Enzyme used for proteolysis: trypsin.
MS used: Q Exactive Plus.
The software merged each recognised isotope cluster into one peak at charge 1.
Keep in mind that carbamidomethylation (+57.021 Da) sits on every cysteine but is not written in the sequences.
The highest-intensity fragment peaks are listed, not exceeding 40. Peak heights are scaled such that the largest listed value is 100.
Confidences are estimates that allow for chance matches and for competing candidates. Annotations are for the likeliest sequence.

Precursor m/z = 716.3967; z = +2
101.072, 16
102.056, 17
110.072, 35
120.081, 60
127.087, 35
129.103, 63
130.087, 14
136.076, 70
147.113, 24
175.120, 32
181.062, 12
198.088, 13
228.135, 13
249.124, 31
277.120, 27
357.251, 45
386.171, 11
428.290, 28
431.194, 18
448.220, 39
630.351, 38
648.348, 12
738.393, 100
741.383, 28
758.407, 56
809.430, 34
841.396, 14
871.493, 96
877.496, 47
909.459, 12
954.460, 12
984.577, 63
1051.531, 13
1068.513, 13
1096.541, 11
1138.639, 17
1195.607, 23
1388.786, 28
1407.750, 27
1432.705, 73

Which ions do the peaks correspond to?
101.07,imm. Q
102.06,imm. E
120.08,imm. F
129.10,y1-H2O+
130.09,y1-NH3+
147.11,y1+
249.12,a2+
277.12,b2+
357.25,y3+
428.29,y4+
431.19,b3-NH3+
448.22,b3+
630.35,y6+
741.38,y7-NH3+
758.41,y7+
871.49,y8+
984.58,y9+

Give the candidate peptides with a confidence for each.
FEK(carb)LLQSDAPLK
Match confidence: high
Next best: none

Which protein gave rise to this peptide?
ornithine decarboxylase (speF, A0A7H8UJ80), residues 562 to 573.

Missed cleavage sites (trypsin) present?
Zero.

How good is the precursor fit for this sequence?
Theoretical m/z 716.3957; mass error +1.3 ppm.

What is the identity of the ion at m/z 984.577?
The annotation at m/z 984.577 is y9+, which stands for the last 9 residues (LLQSDAPLK), charge 1+.